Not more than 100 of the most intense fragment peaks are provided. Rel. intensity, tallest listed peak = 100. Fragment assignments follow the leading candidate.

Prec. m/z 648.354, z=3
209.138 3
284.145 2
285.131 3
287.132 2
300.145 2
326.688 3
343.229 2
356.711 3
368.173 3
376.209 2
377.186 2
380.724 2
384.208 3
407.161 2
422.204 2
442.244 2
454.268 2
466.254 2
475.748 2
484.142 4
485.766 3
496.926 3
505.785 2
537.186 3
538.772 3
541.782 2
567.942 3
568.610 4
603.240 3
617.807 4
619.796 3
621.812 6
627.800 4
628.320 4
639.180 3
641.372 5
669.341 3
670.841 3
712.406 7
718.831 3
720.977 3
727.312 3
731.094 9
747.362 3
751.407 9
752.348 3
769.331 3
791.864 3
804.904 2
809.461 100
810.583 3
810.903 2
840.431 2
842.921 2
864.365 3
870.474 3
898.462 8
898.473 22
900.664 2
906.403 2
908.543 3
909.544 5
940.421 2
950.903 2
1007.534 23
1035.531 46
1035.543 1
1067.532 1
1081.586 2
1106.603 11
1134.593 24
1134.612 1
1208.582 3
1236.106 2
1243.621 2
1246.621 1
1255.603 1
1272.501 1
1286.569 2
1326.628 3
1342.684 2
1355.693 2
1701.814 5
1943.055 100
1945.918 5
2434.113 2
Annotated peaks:
  284.145 b(4)++
  356.711 y(7)++
  376.209 b(6)++
  641.372 y(6)
  712.406 y(7)
  751.407 b(6)
  809.461 y(8)
  870.474 a(7)
  898.473 b(7)
  908.543 y(9)
  1007.534 a(8)
  1035.531 b(8)
  1106.603 a(9)
  1134.593 b(9)
  1342.684 b(12)-NH3
  1943.055 prec
Assignment: RLC[Carbamidomethyl]HIAFHVPAGQPLAR
Reliability: 0.90
Modified residues: carbamidomethylation on C3 | Chemical formula: C87H139N29O20S | Theoretical neutral mass: 1942.0472 Da | Intensity explained: 65% | Backbone bonds with an ion: 7 of 16 | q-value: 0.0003 | Residues whose order the peaks leave open: R1-H4, I5-A6, G12-R17

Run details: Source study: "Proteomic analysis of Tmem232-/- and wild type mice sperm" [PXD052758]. In terms of species, the sample is from Mus musculus. Sample conditions: material: sperm from caudal epididymis; time: 8 weeks old; multiplexed genotypes: Tmem232 knockout and wild type. Digestion enzyme: trypsin. Data acquired on timsTOF Pro. Where isotope peaks gave a fragment's charge, it was converted to its singly charged m/z.